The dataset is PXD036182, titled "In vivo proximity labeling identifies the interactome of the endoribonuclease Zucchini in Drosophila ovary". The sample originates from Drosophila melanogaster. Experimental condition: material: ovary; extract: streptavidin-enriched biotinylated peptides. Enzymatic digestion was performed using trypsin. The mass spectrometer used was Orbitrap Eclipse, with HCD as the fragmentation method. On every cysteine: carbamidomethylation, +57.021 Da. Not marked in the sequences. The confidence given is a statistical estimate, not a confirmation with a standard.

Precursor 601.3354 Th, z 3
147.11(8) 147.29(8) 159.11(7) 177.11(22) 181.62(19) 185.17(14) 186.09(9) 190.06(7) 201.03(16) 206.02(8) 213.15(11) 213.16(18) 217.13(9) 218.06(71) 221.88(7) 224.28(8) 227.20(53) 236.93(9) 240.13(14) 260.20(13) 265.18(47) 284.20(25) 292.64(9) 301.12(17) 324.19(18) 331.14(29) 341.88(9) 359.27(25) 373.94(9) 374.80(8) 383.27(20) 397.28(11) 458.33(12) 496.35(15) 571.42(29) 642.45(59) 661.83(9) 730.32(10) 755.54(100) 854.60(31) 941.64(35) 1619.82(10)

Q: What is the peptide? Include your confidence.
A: GCIVDANMSVLALVVLK
Confidence: 0.99

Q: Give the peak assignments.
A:
* 147.11 = y_1
* 185.17 = internal-IV-28
* 186.09 = internal-AN
* 190.06 = a_2
* 213.16 = internal-IV
* 218.06 = b_2
* 260.20 = y_2
* 284.20 = internal-VLA
* 301.12 = internal-DAN
* 331.14 = b_3
* 359.27 = y_3
* 383.27 = internal-ALVV
* 397.28 = internal-VLAL
* 458.33 = y_4
* 571.42 = y_5
* 642.45 = y_6
* 730.32 = b_7
* 755.54 = y_7
* 854.60 = y_8
* 941.64 = y_9

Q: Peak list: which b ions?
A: b2, b3 and b7.